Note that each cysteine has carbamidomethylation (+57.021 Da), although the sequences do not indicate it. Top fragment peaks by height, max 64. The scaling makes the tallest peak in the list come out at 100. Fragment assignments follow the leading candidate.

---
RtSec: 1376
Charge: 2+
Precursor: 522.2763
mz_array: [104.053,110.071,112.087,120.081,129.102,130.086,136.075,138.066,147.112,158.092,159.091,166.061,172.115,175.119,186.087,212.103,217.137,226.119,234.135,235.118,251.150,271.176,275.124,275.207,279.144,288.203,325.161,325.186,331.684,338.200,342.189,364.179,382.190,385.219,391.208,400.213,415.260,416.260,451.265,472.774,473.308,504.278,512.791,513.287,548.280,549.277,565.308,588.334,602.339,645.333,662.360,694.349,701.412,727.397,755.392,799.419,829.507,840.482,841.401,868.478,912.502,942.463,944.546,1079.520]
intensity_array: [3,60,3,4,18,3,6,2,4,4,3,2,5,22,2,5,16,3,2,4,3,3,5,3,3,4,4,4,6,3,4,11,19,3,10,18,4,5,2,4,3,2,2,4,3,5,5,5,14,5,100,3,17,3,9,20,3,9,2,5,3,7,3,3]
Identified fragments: 104.053 [immonium M]; 110.071 [immonium H]; 112.087 [immonium R-17]; 136.075 [immonium Y]; 158.092 [y(1)-17]; 175.119 [y(1)]; 212.103 [int PN]; 217.137 [a(2)]; 235.118 [int HP]; 251.150 [int IH]; 325.186 [int PNL]; 331.684 [y(5)^2]; 364.179 [b(3)-18]; 382.190 [b(3)]; 400.213 [y(6)^2]; 451.265 [y(3)]; 548.280 [y(4)-17]; 565.308 [y(4)]; 645.333 [y(5)-17]; 662.360 [y(5)]; 799.419 [y(6)]; 912.502 [y(7)]
Sequence: MIHPNLYR
How sure: very likely, 95%
PTMs: none
Molecular formula: C47H74N14O11S
Precursor error: -0.2 ppm
Share of listed intensity explained: 62%
Protein match: Protein transport protein Sec24B (SEC24B, O95487)
Species: Homo sapiens
Likely co-fragmented peptide: ANRVWGALR/2 at m/z 521.80, with 186.087 [b(2)]; 288.203 [y(2)]; 342.189 [b(3)]; 416.260 [y(4)]; 602.339 [y(5)]; 701.412 [y(6)]; 755.392 [b(7)]; 868.478 [b(8)]

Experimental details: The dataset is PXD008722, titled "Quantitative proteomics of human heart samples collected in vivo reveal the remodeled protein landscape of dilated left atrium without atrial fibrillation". The sample was sourced from Homo sapiens. Conditions of this sample: material: right atrium biopsy; clinical group: mitral valve regurgitation; fraction: 3. The peptides result from digestion with trypsin. Instrument: Q Exactive, HCD.